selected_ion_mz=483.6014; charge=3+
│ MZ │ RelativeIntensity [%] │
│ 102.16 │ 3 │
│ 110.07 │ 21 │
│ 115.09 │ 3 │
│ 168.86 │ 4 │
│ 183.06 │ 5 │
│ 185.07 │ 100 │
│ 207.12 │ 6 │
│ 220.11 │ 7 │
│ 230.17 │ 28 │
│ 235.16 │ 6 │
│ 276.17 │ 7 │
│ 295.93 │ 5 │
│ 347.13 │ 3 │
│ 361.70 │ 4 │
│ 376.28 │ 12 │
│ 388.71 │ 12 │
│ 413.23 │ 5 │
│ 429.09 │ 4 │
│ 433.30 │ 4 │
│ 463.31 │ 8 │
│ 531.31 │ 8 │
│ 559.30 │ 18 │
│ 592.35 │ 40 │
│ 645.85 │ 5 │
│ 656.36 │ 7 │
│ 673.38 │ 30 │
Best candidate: [+229.1629]-LSENPSESK[+229.1629]
Confidence in the match: very likely
Mods: a TMT 6/10/11-plex tag on the N-terminus and a TMT 6/10/11-plex tag on K9
Formula: C56[13C]8H107N13[15N]2O22
Calculated monoisotopic mass: 1447.7924 Da
Error: -6.9 ppm
Share of listed intensity explained: 33%
Backbone bonds with an ion: 4 of 8
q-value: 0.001
Observed mass: 1447.782 Da
Labelled peaks: tag ion (230.17), y1 (376.28), y2 (463.31), y3 (592.35), b4 (673.38)

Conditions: The biological material was derived from Rattus norvegicus. Recorded for this sample: strain: INS-1E; material: cell lysate; medium: Krebs-Ringer bicarbonate HEPES buffer; extract: TiO2 phosphopeptide-enriched; multiplexed conditions: high glucose 16.7 mM and low glucose 2.5 mM at 5, 30 and 60 min. For digestion, trypsin was used. The instrument in this experiment was LTQ Orbitrap Elite.